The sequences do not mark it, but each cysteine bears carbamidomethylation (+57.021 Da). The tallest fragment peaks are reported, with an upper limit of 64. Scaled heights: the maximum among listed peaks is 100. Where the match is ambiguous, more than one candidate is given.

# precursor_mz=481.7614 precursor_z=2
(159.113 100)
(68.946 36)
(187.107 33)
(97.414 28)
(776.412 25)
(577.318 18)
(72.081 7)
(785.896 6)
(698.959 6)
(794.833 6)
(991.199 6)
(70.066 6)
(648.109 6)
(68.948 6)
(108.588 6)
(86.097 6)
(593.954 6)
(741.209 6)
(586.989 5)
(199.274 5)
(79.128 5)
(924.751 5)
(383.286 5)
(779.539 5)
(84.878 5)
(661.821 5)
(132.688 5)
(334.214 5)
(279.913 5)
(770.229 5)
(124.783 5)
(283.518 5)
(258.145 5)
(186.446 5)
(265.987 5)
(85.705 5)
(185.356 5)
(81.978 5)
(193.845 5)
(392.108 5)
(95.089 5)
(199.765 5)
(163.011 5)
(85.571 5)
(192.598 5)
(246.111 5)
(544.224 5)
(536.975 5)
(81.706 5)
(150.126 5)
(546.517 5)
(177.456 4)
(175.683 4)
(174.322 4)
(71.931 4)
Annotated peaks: [(577.318, "y5"), (776.412, "y7 +AQ"), (187.107, "b2 +SV"), (258.145, "b3 +A"), (159.113, "a2"), (72.081, "immonium V"), (86.097, "immonium L/I")]
Sequences that fit:
* SVAQSLTEK | strong
Modified residues: none
Formula: C40H71N11O16
Theoretical neutral mass: 961.5080 Da
Matched intensity: 39%
Bond coverage: 3 of 8
Measured neutral mass: 961.508 Da
Stretches of unproven order: S1-V2, S5-K9

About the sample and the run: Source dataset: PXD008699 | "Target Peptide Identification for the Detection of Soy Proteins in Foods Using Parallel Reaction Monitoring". Sample species: Glycine max. Soy ingredients extracted in 50 mM Tris-HCl pH 8.6 with 6 M urea, 20 mM DTT, 1% PVPP; in-solution trypsin digestion, C18 spin column cleanup; LC-MS/MS top 10 data-dependent acquisition on Q Exactive Plus Orbitrap. Sample details: material: seed (soy ingredient); extract: Tris-HCl urea DTT PVPP buffer, tryptic digest. Proteolytic enzyme: trypsin. Fragmentation = HCD.